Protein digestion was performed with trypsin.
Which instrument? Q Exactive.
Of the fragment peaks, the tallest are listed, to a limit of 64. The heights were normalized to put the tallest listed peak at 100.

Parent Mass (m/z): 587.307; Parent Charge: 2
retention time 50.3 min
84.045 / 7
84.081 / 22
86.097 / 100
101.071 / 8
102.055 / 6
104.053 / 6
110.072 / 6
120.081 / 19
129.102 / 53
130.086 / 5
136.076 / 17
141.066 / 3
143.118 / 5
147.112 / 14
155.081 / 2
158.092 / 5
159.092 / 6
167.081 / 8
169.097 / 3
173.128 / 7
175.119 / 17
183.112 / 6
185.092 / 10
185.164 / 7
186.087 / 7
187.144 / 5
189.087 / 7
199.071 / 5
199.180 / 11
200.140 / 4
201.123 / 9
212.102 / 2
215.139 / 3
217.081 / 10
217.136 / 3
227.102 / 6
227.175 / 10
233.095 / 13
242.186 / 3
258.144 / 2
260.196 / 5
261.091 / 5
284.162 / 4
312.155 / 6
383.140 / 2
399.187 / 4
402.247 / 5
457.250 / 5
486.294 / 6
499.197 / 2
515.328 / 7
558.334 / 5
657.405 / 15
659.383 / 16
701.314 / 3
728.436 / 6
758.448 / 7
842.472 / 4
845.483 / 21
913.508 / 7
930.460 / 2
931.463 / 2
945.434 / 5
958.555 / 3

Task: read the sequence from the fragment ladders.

Precursor: m/z 587.307; charge: 2+; neutral mass: 1172.599 Da.

y-ion series, C-terminus onward, starting at 19.018 (water plus a proton):
y1 175.119: +156.101 = R
y3 402.247: +227.128 = a gap that could be A + R, or L/I + N, or Q + V
y4 515.328: +113.081 = L/I
y6 657.405: +142.077 = a gap consistent with A + A
y7 728.436: +71.031 = A
y8 842.472: +114.036 = N
y9 913.508: +71.036 = A
Whole peptide (MH+) minus the last y ion: 260.10 = a gap that could be E + M, or P + Y

Result: [260.10]ANA[142.077]L[227.128]R, incomplete where a mass is shown. Each L may be isoleucine.

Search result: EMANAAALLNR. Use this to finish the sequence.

The gap of 260.10 is EM, calculated 260.083.
The gap of 142.077 is AA, calculated 142.074.
The gap of 227.128 is LN, calculated 227.127.
Total: 1172.597 Da calculated, 1172.599 Da from the precursor.

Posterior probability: 99%
Interpreted peaks:
- 84.05: immonium E-H2O
- 86.10: immonium L/I
- 102.06: a1+
- 104.05: immonium M
- 158.09: y1-NH3+
- 175.12: y1+
- 233.10: a2+
- 261.09: b2+
- 402.25: y3+
- 499.20: b5-H2O+
- 515.33: y4+
- 657.41: y6+
- 728.44: y7+
- 842.47: y8+
- 913.51: y9+
Probably mixed in: DTISVTGNVLR, charge 2, m/z 587.83; its peaks: b2+ 217.08, y5+ 558.33, y6+ 659.38, y7+ 758.45, y8+ 845.48